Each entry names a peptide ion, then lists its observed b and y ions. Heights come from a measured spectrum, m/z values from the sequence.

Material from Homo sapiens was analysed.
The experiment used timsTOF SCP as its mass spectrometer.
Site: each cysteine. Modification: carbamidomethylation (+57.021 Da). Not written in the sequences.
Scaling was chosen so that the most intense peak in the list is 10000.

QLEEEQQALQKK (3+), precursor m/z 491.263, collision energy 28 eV
```
242.150:3779 = b(2),
258.679:9243 = y(4)(2+),
275.208:7207 = y(2),
403.266:3779 = y(3),
486.777:8081 = y(8)(2+),
516.350:7559 = y(4),
551.299:5176 = y(9)(2+),
587.388:5581 = y(5),
615.820:10000 = y(10)(2+),
629.278:6860 = b(5),
672.362:6104 = y(11)(2+),
715.446:5405 = y(6),
757.336:8779 = b(6),
843.505:4011 = y(7),
885.395:3953 = b(7),
972.547:3953 = y(8),
1101.590:5059 = y(9)
```

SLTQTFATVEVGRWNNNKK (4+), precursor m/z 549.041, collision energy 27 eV
```
508.773:7974 = y(8)(2+),
531.277:4248 = b(5),
558.307:10000 = y(9)(2+),
622.828:5034 = y(10)(2+),
672.363:5688 = y(11)(2+),
678.346:3137 = b(6),
722.886:10000 = y(12)(2+),
749.383:1960 = b(7),
758.405:5557 = y(13)(2+),
831.939:8105 = y(14)(2+),
850.430:4641 = b(8),
882.463:5557 = y(15)(2+)
```

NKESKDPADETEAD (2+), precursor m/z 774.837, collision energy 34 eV
```
334.124:2101 = y(3),
372.188:7393 = b(3),
435.172:7144 = y(4),
459.220:6553 = b(4),
564.215:6133 = y(5),
587.315:8149 = b(5),
702.342:8989 = b(6),
750.279:7061 = y(7),
799.394:7144 = b(7),
847.332:5547 = y(8),
870.432:7144 = b(8),
962.359:6890 = y(9),
985.458:10000 = b(9),
1090.453:4873 = y(10),
1114.501:5796 = b(10),
1215.549:3110 = b(11)
```

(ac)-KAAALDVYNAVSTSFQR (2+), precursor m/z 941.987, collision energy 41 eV
```
313.187:6787 = b(3),
384.224:10000 = b(4),
497.308:6372 = b(5),
612.335:4248 = b(6),
1386.665:1348 = y(12)
```

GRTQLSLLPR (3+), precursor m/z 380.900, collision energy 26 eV
```
272.172:10000 = y(2),
385.256:5332 = y(3),
443.236:6284 = b(4),
585.372:6001 = y(5),
756.436:4475 = b(7)
```

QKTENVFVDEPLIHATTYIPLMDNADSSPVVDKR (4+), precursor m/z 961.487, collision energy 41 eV
```
537.283:5503 = y(10)(2+),
601.294:2440 = b(5),
651.818:5312 = y(12)(2+),
700.362:4402 = b(6),
713.430:2440 = y(6),
800.462:2153 = y(7),
822.406:5933 = y(15)(2+),
825.928:4353 = b(14)(2+),
861.446:2632 = b(15)(2+),
887.495:1483 = y(8),
962.494:10000 = b(17)(2+),
1002.521:2822 = y(9),
1061.528:7559 = b(9),
1073.559:1722 = y(10),
1100.568:2966 = b(19)(2+)
```

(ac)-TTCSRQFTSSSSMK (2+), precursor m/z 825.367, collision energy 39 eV
```
278.153:2216 = y(2),
365.185:5444 = y(3),
539.249:4873 = y(5),
626.281:1836 = y(6),
648.277:570 = b(5),
727.329:4937 = y(7),
776.336:3164 = b(6),
1111.484:4937 = b(9),
1372.580:10000 = b(12)
```

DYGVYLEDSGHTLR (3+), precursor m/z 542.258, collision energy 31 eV
```
279.098:2006 = b(2),
288.203:2727 = y(2),
335.685:3423 = y(6)(2+),
336.119:10000 = b(3),
389.251:2673 = y(3),
393.199:2834 = y(7)(2+),
435.187:1844 = b(4),
457.720:4519 = y(8)(2+),
514.262:5322 = y(9)(2+),
526.310:2727 = y(4),
583.331:3635 = y(5),
595.794:5586 = y(10)(2+),
598.251:3289 = b(5),
645.328:588 = y(11)(2+),
670.363:3796 = y(6),
673.839:4092 = y(12)(2+),
711.335:1177 = b(6),
785.390:5132 = y(7),
914.433:4839 = y(8),
1027.517:1364 = y(9),
1190.580:1283 = y(10)
```

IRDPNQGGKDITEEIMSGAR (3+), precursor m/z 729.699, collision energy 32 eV
```
385.219:6548 = b(3),
390.210:980 = y(4),
521.250:4485 = y(5),
541.273:2937 = b(10)(2+),
596.315:3608 = b(5),
597.815:10000 = b(11)(2+),
634.334:4021 = y(6),
648.339:5825 = b(12)(2+),
724.374:6445 = b(6),
732.362:6084 = y(14)(2+),
763.377:5054 = y(7),
777.381:4846 = b(14)(2+),
781.395:5771 = b(7),
833.923:4536 = b(15)(2+),
853.412:1547 = y(16)(2+),
892.419:3970 = y(8),
901.939:8916 = y(17)(2+),
966.512:1907 = b(9),
993.467:1753 = y(9),
1106.551:4331 = y(10),
1221.578:2371 = y(11)
```

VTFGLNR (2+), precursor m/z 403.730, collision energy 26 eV
```
289.162:1714 = y(2),
402.246:3457 = y(3),
459.267:5059 = y(4),
606.336:10000 = y(5),
707.383:8369 = y(6)
```